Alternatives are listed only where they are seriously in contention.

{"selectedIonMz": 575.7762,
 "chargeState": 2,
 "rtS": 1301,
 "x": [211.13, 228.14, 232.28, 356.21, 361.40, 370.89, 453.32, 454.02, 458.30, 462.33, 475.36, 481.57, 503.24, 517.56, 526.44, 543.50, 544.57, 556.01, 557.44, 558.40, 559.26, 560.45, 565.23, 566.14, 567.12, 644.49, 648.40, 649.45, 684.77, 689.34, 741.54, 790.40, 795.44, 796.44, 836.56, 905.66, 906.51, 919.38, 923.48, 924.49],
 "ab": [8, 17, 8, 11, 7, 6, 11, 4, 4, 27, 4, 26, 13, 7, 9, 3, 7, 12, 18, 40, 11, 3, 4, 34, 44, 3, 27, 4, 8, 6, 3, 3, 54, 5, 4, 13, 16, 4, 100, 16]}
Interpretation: VQQFADTEGR
Est. probability: 99%
Runners-up: none
PTMs: none
Elemental formula: C48H75N15O18
Calculated monoisotopic mass: 1149.5415 Da
Share of listed intensity explained: 68%
Bonds covered: 7 of 9
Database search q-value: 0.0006
Precursor neutral mass: 1149.538 Da
Stretches of unproven order: A5-D6, G9-R10
Peak assignments: 211.13 -> b2-NH3; 228.14 -> b2; 232.28 -> y2; 356.21 -> b3; 361.40 -> y3; 453.32 -> y8-H2O 2+; 462.33 -> y4; 475.36 -> a4; 503.24 -> b4; 526.44 -> y9 2+; 557.44 -> b5-NH3; 567.12 -> precursor-H2O 2+; 648.40 -> y6; 649.45 -> y6 M+1; 689.34 -> b6; 790.40 -> b7; 795.44 -> y7; 796.44 -> y7 M+1; 906.51 -> y8-NH3; 919.38 -> b8; 923.48 -> y8; 924.49 -> y8 M+1

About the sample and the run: The biological material was derived from Magallana gigas. Conditions of this sample: material: gill mitochondria. The proteins had been digested by trypsin. Fragmentation | CID. The fragment scans are low resolution (about ±0.5 m/z).